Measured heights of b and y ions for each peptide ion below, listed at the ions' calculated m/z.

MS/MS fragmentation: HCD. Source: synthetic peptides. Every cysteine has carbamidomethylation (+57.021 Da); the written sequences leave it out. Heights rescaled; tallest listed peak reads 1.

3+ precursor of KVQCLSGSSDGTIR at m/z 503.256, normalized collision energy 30
* 175.119[0.16] <y1>
* 228.171[0.04] <b2>
* 258.634[0.06] <b4²⁺>
* 288.203[0.12] <y2>
* 315.176[0.04] <b5²⁺>
* 324.669[0.04] <y6²⁺>
* 356.229[0.16] <b3>
* 358.692[0.19] <b6²⁺>
* 368.185[0.04] <y7²⁺>
* 387.202[0.03] <b7²⁺>
* 389.251[0.12] <y3>
* 430.718[0.01] <b8²⁺>
* 446.272[1.00] <y4>
* 516.260[0.70] <b4>
* 561.299[0.77] <y5>
* 629.344[0.30] <b5>
* 648.331[0.67] <y6>
* 716.376[0.14] <b6>
* 735.363[0.23] <y7>
* 773.397[0.20] <b7>
* 792.385[0.57] <y8>
* 860.429[0.11] <b8>
* 879.417[0.39] <y9>

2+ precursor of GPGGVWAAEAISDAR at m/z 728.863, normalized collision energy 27
* 155.081[0.05] <b2>
* 175.119[0.03] <y1>
* 212.103[0.07] <b3>
* 246.156[0.30] <y2>
* 269.124[0.14] <b4>
* 361.183[0.03] <y3>
* 368.193[0.56] <b5>
* 448.215[0.14] <y4>
* 545.270[0.03] <y10²⁺>
* 554.272[0.26] <b6>
* 561.299[0.09] <y5>
* 594.804[0.01] <y11²⁺>
* 625.309[0.19] <b7>
* 632.336[0.17] <y6>
* 696.346[0.10] <b8>
* 700.352[0.07] <y14²⁺>
* 761.379[0.22] <y7>
* 825.389[0.05] <b9>
* 832.416[0.52] <y8>
* 896.426[0.05] <b10>
* 903.453[0.56] <y9>
* 1009.510[0.05] <b11>
* 1089.532[1.00] <y10>
* 1096.542[0.01] <b12>
* 1188.601[0.07] <y11>
* 1211.569[0.06] <b13>
* 1245.622[0.04] <y12>
* 1302.644[0.08] <y13>

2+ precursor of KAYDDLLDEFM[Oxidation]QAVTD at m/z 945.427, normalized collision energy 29
* 134.045[0.03] <y1>
* 200.139[0.07] <b2>
* 235.092[0.89] <y2>
* 334.161[0.15] <y3>
* 363.203[0.08] <b3>
* 405.198[0.04] <y4>
* 478.230[0.15] <b4>
* 532.251[0.07] <b9²⁺>
* 533.257[0.07] <y5>
* 593.257[0.23] <b5>
* 605.785[0.15] <b10²⁺>
* 679.303[0.39] <b11²⁺>
* 680.292[0.06] <y6>
* 706.341[0.33] <b6>
* 743.332[0.36] <b12²⁺>
* 778.851[1.00] <b13²⁺>
* 819.425[0.58] <b7>
* 827.360[0.03] <y7>
* 828.385[0.04] <b14²⁺>
* 878.909[0.14] <b15²⁺>
* 934.452[0.36] <b8>
* 1063.494[0.40] <b9>
* 1210.563[0.44] <b10>
* 1357.598[0.24] <b11>
* 1485.657[0.04] <b12>
* 1556.694[0.05] <b13>

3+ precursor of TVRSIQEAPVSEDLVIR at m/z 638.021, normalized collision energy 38
* 175.119[0.31] <y1>
* 201.123[0.11] <b2>
* 288.203[0.08] <y2>
* 343.203[0.07] <b6²⁺>
* 357.224[0.05] <b3>
* 387.271[0.10] <y3>
* 407.725[0.06] <b7²⁺>
* 444.257[0.06] <b4>
* 500.355[0.44] <y4>
* 514.293[0.07] <y9²⁺>
* 557.341[0.22] <b5>
* 614.333[0.06] <y11²⁺>
* 615.382[0.21] <y5>
* 685.399[0.31] <b6>
* 744.425[0.16] <y6>
* 814.442[0.85] <b7>
* 831.457[1.00] <y7>
* 885.479[0.49] <b8>
* 930.525[0.36] <y8>
* 1027.578[0.87] <y9>
* 1098.615[0.02] <y10>

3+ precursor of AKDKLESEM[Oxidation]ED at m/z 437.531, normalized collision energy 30
* 134.045[1.00] <y1>
* 200.139[0.20] <b2>
* 263.087[0.07] <y2>
* 278.676[0.04] <b5²⁺>
* 315.166[0.09] <b3>
* 343.198[0.04] <b6²⁺>
* 386.714[0.10] <b7²⁺>
* 443.261[0.09] <b4>
* 451.235[0.58] <b8²⁺>
* 524.753[0.33] <b9²⁺>
* 556.345[0.07] <b5>
* 589.274[0.04] <b10²⁺>
* 685.388[0.14] <b6>
* 772.420[0.05] <b7>
* 901.463[0.17] <b8>
* 1048.498[0.03] <b9>

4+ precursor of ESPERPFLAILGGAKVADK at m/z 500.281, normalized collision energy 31
* 147.113[0.37] <y1>
* 217.082[0.12] <b2>
* 262.140[0.06] <y2>
* 280.674[0.02] <y5²⁺>
* 316.192[0.03] <y6²⁺>
* 324.534[0.04] <y10³⁺>
* 333.177[0.09] <y3>
* 344.703[0.08] <y7²⁺>
* 373.214[0.48] <y8²⁺>
* 429.756[1.00] <y9²⁺>
* 432.245[0.15] <y4>
* 467.282[0.23] <y14³⁺>
* 486.298[0.40] <y10²⁺>
* 514.264[0.04] <b9²⁺>
* 519.315[0.28] <y15³⁺>
* 521.816[0.59] <y11²⁺>
* 560.340[0.09] <y5>
* 562.330[0.32] <y16³⁺>
* 570.806[0.02] <b10²⁺>
* 578.358[0.21] <y12²⁺>
* 594.681[0.74] <y17³⁺>
* 623.691[0.04] <y18³⁺>
* 631.377[0.05] <y6>
* 651.893[0.03] <y13²⁺>
* 688.399[0.19] <y7>
* 700.419[0.08] <y14²⁺>
* 745.420[0.85] <y8>
* 858.504[0.39] <y9>
* 971.588[0.03] <y10>
* 1042.625[0.03] <y11>

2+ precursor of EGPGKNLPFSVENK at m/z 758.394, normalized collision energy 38
* 147.113[0.46] <y1>
* 187.071[0.06] <b2>
* 261.156[1.00] <y2>
* 284.124[0.03] <b3>
* 341.146[0.05] <b4>
* 390.198[0.38] <y3>
* 397.214[0.23] <b8²⁺>
* 469.241[0.08] <b5>
* 470.748[0.02] <b9²⁺>
* 489.267[0.25] <y4>
* 514.264[0.06] <b10²⁺>
* 576.299[0.32] <y5>
* 583.283[0.11] <b6>
* 588.325[0.02] <y10²⁺>
* 665.362[0.06] <y12²⁺>
* 685.341[0.03] <b13²⁺>
* 693.872[0.04] <y13²⁺>
* 696.367[0.30] <b7>
* 723.367[0.12] <y6>
* 820.420[0.83] <y7>
* 933.504[0.15] <y8>
* 940.489[0.04] <b9>
* 1027.521[0.07] <b10>
* 1047.547[0.13] <y9>
* 1126.589[0.03] <b11>
* 1175.642[0.03] <y10>
* 1232.663[0.05] <y11>